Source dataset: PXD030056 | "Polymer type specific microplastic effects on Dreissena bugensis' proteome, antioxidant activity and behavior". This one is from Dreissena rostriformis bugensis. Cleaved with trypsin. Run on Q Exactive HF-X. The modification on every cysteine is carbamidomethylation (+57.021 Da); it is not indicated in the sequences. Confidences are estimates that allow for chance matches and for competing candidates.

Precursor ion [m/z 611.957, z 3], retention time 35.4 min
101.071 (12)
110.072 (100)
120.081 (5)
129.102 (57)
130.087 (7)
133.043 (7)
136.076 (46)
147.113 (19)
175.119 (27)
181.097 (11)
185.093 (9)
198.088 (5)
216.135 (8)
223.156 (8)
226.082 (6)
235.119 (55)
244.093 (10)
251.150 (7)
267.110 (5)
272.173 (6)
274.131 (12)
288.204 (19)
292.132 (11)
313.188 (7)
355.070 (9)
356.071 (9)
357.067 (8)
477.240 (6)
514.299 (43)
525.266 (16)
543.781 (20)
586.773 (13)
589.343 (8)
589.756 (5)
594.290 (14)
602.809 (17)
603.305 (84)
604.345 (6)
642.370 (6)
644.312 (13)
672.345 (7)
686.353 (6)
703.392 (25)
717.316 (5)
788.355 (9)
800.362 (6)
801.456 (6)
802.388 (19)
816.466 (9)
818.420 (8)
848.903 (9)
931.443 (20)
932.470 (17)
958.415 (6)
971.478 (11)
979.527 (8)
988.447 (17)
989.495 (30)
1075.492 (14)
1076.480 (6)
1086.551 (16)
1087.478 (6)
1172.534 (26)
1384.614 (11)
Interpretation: HPSKPDPSGECQPELR
Confidence in the match: confident, 99%
PTMs: only the fixed ones
Elemental formula: C76H120N24O27S
Calculated monoisotopic mass: 1832.8475 Da
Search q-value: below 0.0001
Source protein: Histone-binding protein RBBP4-like N-terminal domain-containing protein (DPMN_054108, A0A9D4CNW6)
Location: 158-173
Identified fragments:
101.071 (12) (Imm-Q)
110.072 (100) (Imm-H)
120.081 (5) (n/a)
129.102 (57) (n/a)
130.087 (7) (n/a)
133.043 (7) (Imm-C(cam))
136.076 (46) (n/a)
147.113 (19) (n/a)
175.119 (27) (y1)
181.097 (11) (n/a)
185.093 (9) (n/a)
198.088 (5) (n/a)
216.135 (8) (n/a)
223.156 (8) (n/a)
226.082 (6) (n/a)
235.119 (55) (b2)
244.093 (10) (n/a)
251.150 (7) (n/a)
267.110 (5) (n/a)
272.173 (6) (n/a)
274.131 (12) (n/a)
288.204 (19) (y2)
292.132 (11) (n/a)
313.188 (7) (internal PSK)
355.070 (9) (n/a)
356.071 (9) (n/a)
357.067 (8) (n/a)
477.240 (6) (n/a)
514.299 (43) (y4)
525.266 (16) (internal PSKPD)
543.781 (20) (n/a)
586.773 (13) (y10++)
589.343 (8) (n/a)
589.756 (5) (n/a)
594.290 (14) (n/a)
602.809 (17) (n/a)
603.305 (84) (n/a)
604.345 (6) (n/a)
642.370 (6) (y5)
644.312 (13) (b6-H2O)
672.345 (7) (n/a)
686.353 (6) (n/a)
703.392 (25) (n/a)
717.316 (5) (n/a)
788.355 (9) (n/a)
800.362 (6) (y14++)
801.456 (6) (n/a)
802.388 (19) (y6)
816.466 (9) (n/a)
818.420 (8) (n/a)
848.903 (9) (y15++)
931.443 (20) (y7)
932.470 (17) (n/a)
958.415 (6) (n/a)
971.478 (11) (n/a)
979.527 (8) (n/a)
988.447 (17) (y8)
989.495 (30) (n/a)
1075.492 (14) (y9)
1076.480 (6) (n/a)
1086.551 (16) (n/a)
1087.478 (6) (n/a)
1172.534 (26) (y10)
1384.614 (11) (y12)